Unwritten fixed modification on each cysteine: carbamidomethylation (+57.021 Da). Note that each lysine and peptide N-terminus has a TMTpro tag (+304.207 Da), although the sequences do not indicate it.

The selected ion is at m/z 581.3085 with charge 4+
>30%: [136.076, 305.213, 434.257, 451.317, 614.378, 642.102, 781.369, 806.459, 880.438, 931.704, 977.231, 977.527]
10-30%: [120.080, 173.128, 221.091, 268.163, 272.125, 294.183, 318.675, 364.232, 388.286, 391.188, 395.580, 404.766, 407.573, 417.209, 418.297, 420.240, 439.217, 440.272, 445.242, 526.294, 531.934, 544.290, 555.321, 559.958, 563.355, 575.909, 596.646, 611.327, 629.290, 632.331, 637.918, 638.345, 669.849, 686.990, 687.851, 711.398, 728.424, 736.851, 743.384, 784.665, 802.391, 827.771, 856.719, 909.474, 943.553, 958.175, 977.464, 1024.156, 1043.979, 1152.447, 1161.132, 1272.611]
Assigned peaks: {"y1 +K": 451.317, "y2 +Y": 614.378, "y3 +N": 728.424, "b1 +D": 420.240, "b4 +MTE": 781.369, "b5 +V": 880.438, "y3-NH3": 711.398, "immonium Y": 136.076, "tag ion": 305.213}
Peptide matches:
1. DMTEVISSLENANYK	90%
PTMs: only the fixed ones
Monoisotopic mass: 2321.2070 Da
Matched intensity: 22%
Bonds covered: 6 of 14
Species: Homo sapiens
Measured neutral mass: 2321.205 Da
Order not shown by the fragments: M2-E4, I6-A12

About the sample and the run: Derived from Homo sapiens. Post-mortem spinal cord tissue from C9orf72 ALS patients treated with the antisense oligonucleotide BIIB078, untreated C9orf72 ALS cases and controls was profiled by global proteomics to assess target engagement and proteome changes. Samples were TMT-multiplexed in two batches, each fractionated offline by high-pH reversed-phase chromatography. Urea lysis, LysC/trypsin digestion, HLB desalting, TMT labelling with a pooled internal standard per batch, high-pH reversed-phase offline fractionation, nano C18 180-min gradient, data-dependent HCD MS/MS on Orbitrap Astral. Sample details: run type: fraction series; material: spinal cord tissue; extract: high-pH reversed-phase peptide fraction; fraction: 86. Peptides were generated by digestion with trypsin. Fragmentation: HCD; instrument: Orbitrap Astral.